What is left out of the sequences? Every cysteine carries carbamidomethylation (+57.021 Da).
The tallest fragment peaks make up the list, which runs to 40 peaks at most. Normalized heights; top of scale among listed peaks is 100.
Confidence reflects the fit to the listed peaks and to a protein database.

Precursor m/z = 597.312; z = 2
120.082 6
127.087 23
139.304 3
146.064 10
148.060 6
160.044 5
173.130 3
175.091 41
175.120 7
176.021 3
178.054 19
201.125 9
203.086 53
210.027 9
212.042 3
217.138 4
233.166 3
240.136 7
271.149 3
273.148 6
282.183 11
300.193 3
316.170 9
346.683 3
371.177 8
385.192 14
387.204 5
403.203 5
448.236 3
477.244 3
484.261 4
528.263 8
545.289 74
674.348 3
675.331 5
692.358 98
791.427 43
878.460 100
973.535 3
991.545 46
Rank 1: AMLSVFPAAMR
Est. probability: 99%
Bonds covered: 7 of 10
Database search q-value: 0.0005
Protein's organism: Kuenenia stuttgartiensis
Measured neutral mass: 1192.609 Da
Peak identities: imm. F = 120.082, internal LS-CO = 173.130, a_2 = 175.091, y_1 = 175.120, internal LS = 201.125, b_2 = 203.086, internal PAA = 240.136, y_5++ = 273.148, internal LSV-H2O = 282.183, internal LSV = 300.193, b_3 = 316.170, y_6++ = 346.683, internal PAAM = 371.177, b_4-H2O = 385.192, internal FPAA = 387.204, b_4 = 403.203, y_4 = 448.236, b_5-H2O = 484.261, y_5-NH3 = 528.263, y_5 = 545.289, y_6-NH3 = 675.331, y_6 = 692.358, y_7 = 791.427, y_8 = 878.460, y_9-H2O = 973.535, y_9 = 991.545

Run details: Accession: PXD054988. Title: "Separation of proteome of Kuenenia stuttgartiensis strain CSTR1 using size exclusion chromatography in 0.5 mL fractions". Sample source (organism): Candidatus Kuenenia stuttgartensis. Protease used: trypsin. Instrument: Orbitrap Fusion (fragmentation by HCD).